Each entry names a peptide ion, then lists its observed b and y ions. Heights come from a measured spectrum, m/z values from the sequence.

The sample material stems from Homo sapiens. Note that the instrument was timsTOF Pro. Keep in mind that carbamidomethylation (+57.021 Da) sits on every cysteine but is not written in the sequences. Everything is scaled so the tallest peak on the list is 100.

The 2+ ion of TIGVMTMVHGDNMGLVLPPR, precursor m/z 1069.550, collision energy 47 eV
#1 272.160:84 b3
#2 369.224:34 y3
#3 371.229:18 b4
#4 482.309:43 y4
#5 603.317:100 b6
#6 734.358:34 b7
#7 833.426:100 b8
#8 970.485:16 b9
#9 996.566:18 y9
#10 1111.593:43 y10
#11 1168.614:72 y11
#12 1305.673:16 y12
#13 1404.742:44 y13

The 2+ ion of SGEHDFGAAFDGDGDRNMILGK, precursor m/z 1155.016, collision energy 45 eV
#1 317.218:78 y3
#2 526.189:62 b5
#3 801.316:100 b8
#4 831.487:51 y7
#5 872.353:22 b9
#6 1003.535:56 y9

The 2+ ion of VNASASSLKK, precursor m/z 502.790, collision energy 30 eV
#1 214.119:46 b2
#2 275.208:50 y2
#3 285.156:88 b3
#4 388.292:51 y3
#5 475.324:53 y4
#6 562.356:71 y5
#7 633.393:83 y6
#8 720.425:100 y7
#9 791.462:78 y8
#10 905.505:11 y9

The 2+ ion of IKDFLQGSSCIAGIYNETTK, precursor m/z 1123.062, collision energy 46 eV
#1 349.208:22 y3
#2 357.213:48 b3
#3 504.282:100 b4
#4 592.294:65 y5
#5 617.366:68 b5
#6 745.424:21 b6
#7 755.357:65 y6
#8 802.446:9 b7
#9 868.441:22 y7
#10 889.478:9 b8
#11 925.463:50 y8
#12 976.510:9 b9
#13 996.500:53 y9
#14 1249.625:10 b11
#15 1269.614:12 y11
#16 1320.662:33 b12
#17 1356.646:23 y12
#18 1443.678:9 y13
#19 1500.700:26 y14

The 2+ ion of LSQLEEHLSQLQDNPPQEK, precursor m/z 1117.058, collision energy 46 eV
#1 404.214:24 y3
#2 442.266:18 b4
#3 501.267:42 y4
#4 571.309:27 b5
#5 598.320:100 y5
#6 700.351:17 b6
#7 712.362:43 y6
#8 827.389:34 y7
#9 837.410:24 b7
#10 950.494:24 b8
#11 1068.532:36 y9
#12 1283.623:24 y11
#13 1396.707:7 y12
#14 1521.754:22 b13
#15 1533.766:7 y13
#16 1635.797:7 b14

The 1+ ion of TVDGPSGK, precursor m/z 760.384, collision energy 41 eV
#1 388.219:78 y4
#2 445.241:100 y5
#3 557.257:40 b6
#4 560.267:90 y6
#5 614.278:96 b7
#6 659.336:42 y7

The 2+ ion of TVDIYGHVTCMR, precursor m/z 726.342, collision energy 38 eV
#1 201.123:44 b2
#2 306.159:18 y2
#3 316.150:100 b3
#4 429.234:18 b4
#5 466.190:15 y3
#6 567.238:52 y4
#7 592.298:46 b5
#8 649.319:6 b6
#9 666.306:14 y5
#10 786.378:16 b7
#11 803.365:21 y6
#12 860.387:46 y7
#13 1023.450:19 y8
#14 1251.561:7 y10

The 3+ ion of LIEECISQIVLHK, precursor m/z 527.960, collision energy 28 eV
#1 284.172:45 y2
#2 356.218:14 b3
#3 397.256:38 y3
#4 412.753:31 y7(2+)
#5 469.295:21 y8(2+)
#6 485.261:47 b4
#7 496.324:63 y4
#8 549.310:47 y9(2+)
#9 609.408:43 y5
#10 613.832:45 y10(2+)
#11 645.291:28 b5
#12 678.353:27 y11(2+)
#13 734.895:19 y12(2+)
#14 737.467:68 y6
#15 758.375:6 b6
#16 824.499:100 y7
#17 937.583:26 y8
#18 1086.550:5 b9
#19 1097.614:5 y9
#20 1226.656:28 y10

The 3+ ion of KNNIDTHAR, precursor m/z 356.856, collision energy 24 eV
#1 246.156:16 y2
#2 356.690:64 y6(2+)
#3 357.188:48 b3
#4 383.215:72 y3
#5 484.263:97 y4
#6 599.290:100 y5
#7 712.374:80 y6
#8 826.417:47 y7

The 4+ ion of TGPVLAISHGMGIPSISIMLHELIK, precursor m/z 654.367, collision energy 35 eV
#1 355.198:95 b4
#2 467.261:24 b10(2+)
#3 498.799:47 y8(2+)
#4 502.324:95 y4
#5 542.315:71 y9(2+)
#6 561.292:26 b12(2+)
#7 598.857:76 y10(2+)
#8 617.834:53 b13(2+)
#9 639.382:46 y5
#10 652.403:10 b7
#11 690.900:100 y12(2+)
#12 752.466:61 y6
#13 883.507:86 y7
#14 933.515:44 b10
#15 996.591:13 y8
#16 1083.623:10 y9
#17 1121.590:24 b22(2+)
#18 1196.707:10 y10
#19 1234.661:39 b13
#20 1234.674:38 b24(2+)
#21 1283.739:31 y11
#22 1380.792:23 y12

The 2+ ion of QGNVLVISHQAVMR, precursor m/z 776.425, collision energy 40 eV
#1 300.130:68 b3
#2 306.159:61 y2
#3 399.199:86 b4
#4 405.228:8 y3
#5 476.265:33 y4
#6 512.283:96 b5
#7 604.324:60 y5
#8 611.351:33 b6
#9 724.435:22 b7
#10 741.382:92 y6
#11 811.467:64 b8
#12 828.414:64 y7
#13 941.499:100 y8
#14 948.526:18 b9
#15 1040.567:48 y9
#16 1076.585:49 b10
#17 1153.651:43 y10
#18 1252.719:24 y11

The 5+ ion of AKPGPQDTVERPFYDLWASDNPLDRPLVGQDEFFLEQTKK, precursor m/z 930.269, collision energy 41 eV
#1 504.314:13 y4
#2 633.357:55 y5
#3 694.352:29 b7
#4 746.441:51 y6
#5 893.509:34 y7
#6 907.957:39 b16(2+)
#7 1025.534:100 y17(2+)
#8 1040.578:35 y8
#9 1082.076:44 y18(2+)
#10 1130.602:20 y19(2+)
#11 1137.545:19 b20(2+)
#12 1194.566:51 b21(2+)

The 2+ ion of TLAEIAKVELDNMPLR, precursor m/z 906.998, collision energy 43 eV
#1 215.139:41 b2
#2 286.176:46 b3
#3 385.256:30 y3
#4 415.219:72 b4
#5 516.296:5 y4
#6 528.303:100 b5
#7 599.340:28 b6
#8 630.339:75 y5
#9 727.435:29 b7
#10 745.366:33 y6
#11 826.503:55 b8
#12 858.450:31 y7
#13 955.546:34 b9
#14 987.493:59 y8
#15 1068.630:21 b10
#16 1086.561:60 y9
#17 1183.657:35 b11
#18 1214.656:31 y10
#19 1285.693:37 y11
#20 1398.777:12 y12
#21 1428.740:10 b13
#22 1527.820:14 y13